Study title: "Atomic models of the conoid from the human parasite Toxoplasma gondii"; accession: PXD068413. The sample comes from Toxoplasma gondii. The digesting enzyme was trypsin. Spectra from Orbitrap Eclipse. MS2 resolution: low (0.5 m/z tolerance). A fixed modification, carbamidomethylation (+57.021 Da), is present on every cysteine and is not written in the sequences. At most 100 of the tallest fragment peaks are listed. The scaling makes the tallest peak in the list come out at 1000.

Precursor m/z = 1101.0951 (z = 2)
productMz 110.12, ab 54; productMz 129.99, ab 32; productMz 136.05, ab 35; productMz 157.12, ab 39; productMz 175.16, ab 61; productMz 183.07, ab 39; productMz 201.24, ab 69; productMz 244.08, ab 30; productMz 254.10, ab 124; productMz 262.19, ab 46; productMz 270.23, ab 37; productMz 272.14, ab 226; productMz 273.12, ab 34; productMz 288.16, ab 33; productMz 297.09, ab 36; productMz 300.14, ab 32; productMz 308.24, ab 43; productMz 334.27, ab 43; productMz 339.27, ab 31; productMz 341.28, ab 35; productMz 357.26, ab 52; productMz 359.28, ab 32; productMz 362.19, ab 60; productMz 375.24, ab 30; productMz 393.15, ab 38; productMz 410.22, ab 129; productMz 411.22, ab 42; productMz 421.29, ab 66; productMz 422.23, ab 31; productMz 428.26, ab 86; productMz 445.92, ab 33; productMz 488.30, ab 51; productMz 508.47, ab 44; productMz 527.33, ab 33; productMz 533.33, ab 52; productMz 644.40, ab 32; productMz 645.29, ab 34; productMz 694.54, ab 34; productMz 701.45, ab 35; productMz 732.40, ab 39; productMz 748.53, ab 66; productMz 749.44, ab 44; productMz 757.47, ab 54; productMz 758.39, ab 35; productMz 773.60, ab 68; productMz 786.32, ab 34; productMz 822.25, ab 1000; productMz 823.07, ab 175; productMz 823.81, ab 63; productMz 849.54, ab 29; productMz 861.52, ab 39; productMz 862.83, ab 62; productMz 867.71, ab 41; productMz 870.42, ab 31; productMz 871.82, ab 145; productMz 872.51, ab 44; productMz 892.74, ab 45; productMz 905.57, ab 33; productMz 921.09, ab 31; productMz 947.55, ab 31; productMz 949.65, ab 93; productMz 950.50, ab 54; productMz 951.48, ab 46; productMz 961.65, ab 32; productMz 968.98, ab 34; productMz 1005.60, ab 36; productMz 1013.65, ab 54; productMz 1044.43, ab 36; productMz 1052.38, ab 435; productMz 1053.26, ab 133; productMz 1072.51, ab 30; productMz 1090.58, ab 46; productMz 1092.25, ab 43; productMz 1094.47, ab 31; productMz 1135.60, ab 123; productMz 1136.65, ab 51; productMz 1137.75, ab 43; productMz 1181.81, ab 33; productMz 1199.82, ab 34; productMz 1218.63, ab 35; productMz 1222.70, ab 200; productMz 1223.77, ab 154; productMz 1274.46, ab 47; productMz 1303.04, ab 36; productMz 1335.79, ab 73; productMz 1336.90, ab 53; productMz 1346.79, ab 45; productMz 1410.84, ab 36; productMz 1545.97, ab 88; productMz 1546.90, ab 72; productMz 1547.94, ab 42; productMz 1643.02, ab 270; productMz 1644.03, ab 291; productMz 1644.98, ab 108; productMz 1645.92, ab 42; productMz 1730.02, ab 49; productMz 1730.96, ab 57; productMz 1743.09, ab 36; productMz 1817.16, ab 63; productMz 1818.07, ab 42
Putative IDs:
* ISAISSPPLLSGEGGSPYLLSR (99%)
Molecular formula: C98H161N25O32 | Mass error: +0.8 ppm | Intensity explained: 49% | Cleavages seen: 15 of 21 | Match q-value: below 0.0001 | Protein's organism: Toxoplasma gondii | Neutral mass: 2200.176 Da | Order not shown by the fragments: I1-S2, P8-L9, G12-E13, G14-S16, P17-Y18
Labelled peaks:
- 175.16: y1
- 262.19: y2
- 375.24: y3
- 488.30: y4
- 748.53: y6
- 949.65: y9
- 1135.60: y11
- 1222.70: y12
- 1335.79: y13
- 1545.97: y15
- 773.60: y15²⁺
- 1643.02: y16
- 822.25: y16²⁺
- 1730.02: y17
- 1817.16: y18
- 201.24: b2
- 272.14: b3
- 157.12: y1-H2O
- 254.10: b3-H2O
- 961.65: b10-H2O
- 1092.25: parent-H2O²⁺
- 950.50: y9 13C
- 1136.65: y11 13C
- 1223.77: y12 13C
- 1336.90: y13 13C
- 1546.90: y15 13C
- 1644.03: y16 13C
- 1730.96: y17 13C
- 1818.07: y18 13C